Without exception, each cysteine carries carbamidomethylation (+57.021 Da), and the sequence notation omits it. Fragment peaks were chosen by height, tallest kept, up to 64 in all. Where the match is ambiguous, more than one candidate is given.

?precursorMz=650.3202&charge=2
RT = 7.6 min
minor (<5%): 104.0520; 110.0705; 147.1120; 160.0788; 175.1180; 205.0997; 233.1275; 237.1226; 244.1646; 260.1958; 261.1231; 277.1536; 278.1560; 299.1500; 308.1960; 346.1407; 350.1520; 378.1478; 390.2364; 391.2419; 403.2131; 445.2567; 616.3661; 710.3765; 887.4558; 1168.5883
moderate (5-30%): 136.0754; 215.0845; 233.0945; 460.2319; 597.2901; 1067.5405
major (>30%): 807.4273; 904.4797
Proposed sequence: MTYPPLHGPMR - confident, 99%
Matched intensity: 92%; Bonds covered: 9 of 10; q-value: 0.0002; Neutral mass: 1298.626 Da
Explained peaks:
ion	m/z
y1	175.1180
y3	403.2131
y4	460.2319
y5	597.2901
y5++	299.1500
y6	710.3765
y7	807.4273
y8	904.4797
y9	1067.5405
y10	1168.5883
b2	233.0945
y8-NH3	887.4558
b2-H2O	215.0845
b3-H2O	378.1478
a2	205.0997
YP-CO internal	233.1275
YP internal	261.1231
PPL internal	308.1960
PPLH internal	445.2567
immonium M	104.0520
immonium H	110.0705
immonium Y	136.0754

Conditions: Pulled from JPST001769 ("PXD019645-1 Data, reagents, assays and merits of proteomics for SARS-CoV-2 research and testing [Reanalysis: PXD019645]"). Cell line proteomes, likely fractionated for deep coverage and in part stable isotope labelled; LC-MS/MS on Orbitrap Fusion Lumos; reprocessed with MaxQuant. Digestion: trypsin. The instrument was Orbitrap Fusion Lumos.